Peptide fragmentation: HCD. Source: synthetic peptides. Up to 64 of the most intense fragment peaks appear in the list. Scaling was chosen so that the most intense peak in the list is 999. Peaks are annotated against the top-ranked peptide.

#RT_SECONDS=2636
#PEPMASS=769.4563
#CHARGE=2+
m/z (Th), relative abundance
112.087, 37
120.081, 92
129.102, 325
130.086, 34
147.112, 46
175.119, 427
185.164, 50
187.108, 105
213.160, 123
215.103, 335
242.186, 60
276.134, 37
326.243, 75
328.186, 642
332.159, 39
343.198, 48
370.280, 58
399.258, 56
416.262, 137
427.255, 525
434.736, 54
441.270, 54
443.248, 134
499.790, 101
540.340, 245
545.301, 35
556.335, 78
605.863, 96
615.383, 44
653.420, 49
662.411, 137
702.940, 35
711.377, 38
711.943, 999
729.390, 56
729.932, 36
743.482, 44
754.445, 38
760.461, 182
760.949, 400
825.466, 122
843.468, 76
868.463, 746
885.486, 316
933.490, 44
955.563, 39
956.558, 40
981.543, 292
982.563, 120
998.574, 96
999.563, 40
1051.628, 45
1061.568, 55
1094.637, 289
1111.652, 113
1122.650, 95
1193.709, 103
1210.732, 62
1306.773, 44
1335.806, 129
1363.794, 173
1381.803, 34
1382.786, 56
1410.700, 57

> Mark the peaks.
mz,ion
175.119,y1
416.262,y3
545.301,y4
885.486,y7
443.248,y7^2
998.574,y8
499.790,y8^2
1111.652,y9
556.335,y9^2
1210.732,y10
605.863,y10^2
662.411,y11^2
711.943,y12^2
215.103,b2
328.186,b3
427.255,b4
540.340,b5
653.420,b6
1122.650,b10
1363.794,b12
868.463,y7-NH3
434.736,y7-NH3^2
981.543,y8-NH3
1094.637,y9-NH3
1193.709,y10-NH3
1306.773,y11-NH3
702.940,y12-H2O^2
187.108,a2
399.258,a4
1335.806,a12
760.949,precursor-NH3^2
185.164,int. VL-CO
213.160,int. VL
326.243,int. LVL
711.377,int. PSREQL
112.087,Imm-R-NH3

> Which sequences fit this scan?
DVLVLLPSREQLR, secure

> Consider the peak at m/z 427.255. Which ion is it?
The m/z 427.255 peak is b4, meaning the first 4 residues (DVLV), charge 1+.